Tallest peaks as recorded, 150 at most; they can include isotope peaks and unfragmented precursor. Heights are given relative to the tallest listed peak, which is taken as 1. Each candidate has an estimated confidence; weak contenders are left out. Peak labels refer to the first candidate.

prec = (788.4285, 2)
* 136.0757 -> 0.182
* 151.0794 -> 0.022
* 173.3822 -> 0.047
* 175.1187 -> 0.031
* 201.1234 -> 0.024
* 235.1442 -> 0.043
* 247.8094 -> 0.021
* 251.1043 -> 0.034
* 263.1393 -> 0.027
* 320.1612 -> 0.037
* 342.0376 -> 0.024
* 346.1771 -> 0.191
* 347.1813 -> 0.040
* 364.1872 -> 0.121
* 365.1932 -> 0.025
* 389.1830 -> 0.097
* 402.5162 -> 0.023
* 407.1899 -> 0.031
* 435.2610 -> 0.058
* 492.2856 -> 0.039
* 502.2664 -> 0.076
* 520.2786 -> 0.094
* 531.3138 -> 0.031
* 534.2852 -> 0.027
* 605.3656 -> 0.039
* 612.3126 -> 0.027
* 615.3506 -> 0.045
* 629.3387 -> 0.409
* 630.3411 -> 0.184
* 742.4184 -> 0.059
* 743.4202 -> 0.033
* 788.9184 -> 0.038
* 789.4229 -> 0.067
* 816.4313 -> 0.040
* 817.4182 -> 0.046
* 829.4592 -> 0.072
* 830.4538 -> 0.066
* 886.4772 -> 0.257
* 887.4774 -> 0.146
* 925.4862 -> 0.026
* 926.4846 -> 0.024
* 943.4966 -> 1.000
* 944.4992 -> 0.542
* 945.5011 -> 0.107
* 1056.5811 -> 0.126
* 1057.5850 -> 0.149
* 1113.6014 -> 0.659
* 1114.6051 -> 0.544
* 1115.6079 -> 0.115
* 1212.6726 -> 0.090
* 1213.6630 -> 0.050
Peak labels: 175.12 (y1+ +R); 629.34 (y6+); 742.42 (y7+ +I); 829.46 (y8+ +S); 886.48 (y9+ +G); 943.50 (y10+ +G); 1056.58 (y11+ +I); 1113.60 (y12+ +G); 1212.67 (y13+ +V); 201.12 (b2+ +LS); 364.19 (b3+ +Y); 520.28 (b5+ +VG); 612.31 (y6-NH3+); 925.49 (y10-H2O+); 346.18 (b3-H2O+); 502.27 (b5-H2O+); 615.35 (b6-H2O+); 816.43 (b9-H2O+); 492.29 (a5+); 235.14 (int. YV-CO); 251.10 (int. SY); 263.14 (int. YV); 320.16 (int. YVG); 407.19 (int. SYVG); 136.08 (Y immonium); 347.18 (b3-H2O+ isotope); 365.19 (b3+ isotope); 630.34 (y6+ isotope); 743.42 (y7+ isotope); 887.48 (y9+ isotope); 926.48 (y10-H2O+ isotope); 944.50 (y10+ isotope); 945.50 (y10+ 2nd isotope); 1057.59 (y11+ isotope); 1114.61 (y12+ isotope); 1115.61 (y12+ 2nd isotope)
Leading candidate: LSYVGIGGSIPASAQR
P(correct): 0.99
Modifications: none
Molecular formula: C69H114N20O22
Calculated monoisotopic mass: 1574.8417 Da
Precursor mass error: +0.5 ppm
Bond coverage: 10 of 15
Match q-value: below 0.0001
Organism: Ferrimicrobium acidiphilum
Termini: one end was not made by the enzyme
Residues whose order the peaks leave open: L1-S2, P11-Q15

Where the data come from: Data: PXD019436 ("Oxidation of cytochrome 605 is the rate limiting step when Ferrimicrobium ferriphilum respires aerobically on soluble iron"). The sample comes from Ferrimicrobium acidiphilum DSM 19497. Sample details: strain: DSM 19497; material: cells. Peptides were produced with trypsin as the protease. How were the spectra acquired? On Orbitrap Fusion, using HCD.